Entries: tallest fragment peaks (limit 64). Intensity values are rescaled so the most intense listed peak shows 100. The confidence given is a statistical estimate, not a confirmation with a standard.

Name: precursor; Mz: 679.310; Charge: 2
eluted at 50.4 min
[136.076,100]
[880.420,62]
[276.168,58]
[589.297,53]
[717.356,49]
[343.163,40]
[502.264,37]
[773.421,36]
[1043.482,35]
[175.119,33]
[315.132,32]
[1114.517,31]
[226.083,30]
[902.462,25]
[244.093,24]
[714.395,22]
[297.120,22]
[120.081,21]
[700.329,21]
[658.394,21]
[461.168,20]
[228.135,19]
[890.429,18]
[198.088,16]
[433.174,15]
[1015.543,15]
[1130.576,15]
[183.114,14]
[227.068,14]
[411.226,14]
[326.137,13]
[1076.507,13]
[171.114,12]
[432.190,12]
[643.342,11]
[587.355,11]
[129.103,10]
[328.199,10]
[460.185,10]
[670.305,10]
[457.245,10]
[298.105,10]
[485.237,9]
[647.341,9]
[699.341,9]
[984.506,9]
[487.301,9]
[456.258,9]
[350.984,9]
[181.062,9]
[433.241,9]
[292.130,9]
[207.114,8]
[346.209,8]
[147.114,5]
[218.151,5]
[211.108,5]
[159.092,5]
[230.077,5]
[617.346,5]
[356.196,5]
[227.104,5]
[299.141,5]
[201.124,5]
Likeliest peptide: QDAYYQSPETR, 0.99
Formula: C58H84N16O22
Theoretical neutral mass: 1356.5946 Da
Intensity explained: 57%
Bonds covered: 8 of 10
Taxon: Homo sapiens
Precursor neutral mass: 1356.605 Da
Peak labels:
ion	m/z
immonium Y	136.08
y7	880.42
y2	276.17
y5	589.30
y6	717.36
y4	502.26
y8	1043.48
y1	175.12
b3	315.13
y9	1114.52
b2-H2O	226.08
b2	244.09
b3-H2O	297.12
y6-NH3	700.33
b4-NH3	461.17
b2-NH3	227.07
b4-H2O	460.19
precursor-H2O(2+)	670.31
b3-NH3	298.11
y4-NH3	485.24
y6-H2O	699.34
YQ internal	292.13
PE internal	227.10

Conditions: The sample is from Homo sapiens. Note that fragmentation was by HCD.